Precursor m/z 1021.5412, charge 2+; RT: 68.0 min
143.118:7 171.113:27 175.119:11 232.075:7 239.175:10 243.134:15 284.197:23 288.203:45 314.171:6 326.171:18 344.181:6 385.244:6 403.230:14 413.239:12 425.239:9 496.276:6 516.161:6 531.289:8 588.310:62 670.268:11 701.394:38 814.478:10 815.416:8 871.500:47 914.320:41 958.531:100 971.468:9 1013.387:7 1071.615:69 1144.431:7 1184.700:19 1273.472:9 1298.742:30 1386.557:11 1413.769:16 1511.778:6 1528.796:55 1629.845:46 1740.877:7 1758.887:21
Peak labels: 958.531 (y9) | 1071.615 (y10) | 588.310 (y5) | 1528.796 (y14) | 871.500 (y8) | 1629.845 (y15) | 288.203 (y2) | 701.394 (y6) | 1298.742 (y12) | 171.113 (b2) | 284.197 (b3) | 1758.887 (y16) | 1184.700 (y11) | 326.171 (internal IET-H2O) | 1413.769 (y13) | 243.134 (internal IE) | 403.230 (y3) | 413.239 (b4) | 175.119 (y1) | 814.478 (y7) | 971.468 (b9) | 531.289 (y4) | 143.118 (a2) | 1740.877 (y16-H2O) | 314.171 (internal AIE) | 385.244 (a4) | 344.181 (internal IET) | 496.276 (b5-H2O)
Putative peptide: VAIETN(deam)DNLLSGLLGQDLR
Posterior probability: 99%
Molecular formula: C87H148N24O32
Backbone bonds with an ion: 17 of 18
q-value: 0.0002
Protein match: Ferredoxin (slr0148, P74447)
Protein positions: 40-58
Organism: Synechocystis sp.
Observed mass: 2041.068 Da
Residues whose order the peaks leave open: V1-A2

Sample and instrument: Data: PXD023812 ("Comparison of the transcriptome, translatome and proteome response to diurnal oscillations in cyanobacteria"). The sample originates from Synechocystis sp. PCC 6803 substr. GT-I. The sample: strain: PCC 6803 substrain GT-I; material: cells; medium: BG-11; setting: turbidostat photobioreactor, artificial day-night light regime, 7% CO2. Digestion protease: trypsin. The peptide ions were fragmented by HCD; the mass spectrometer was Q Exactive HF.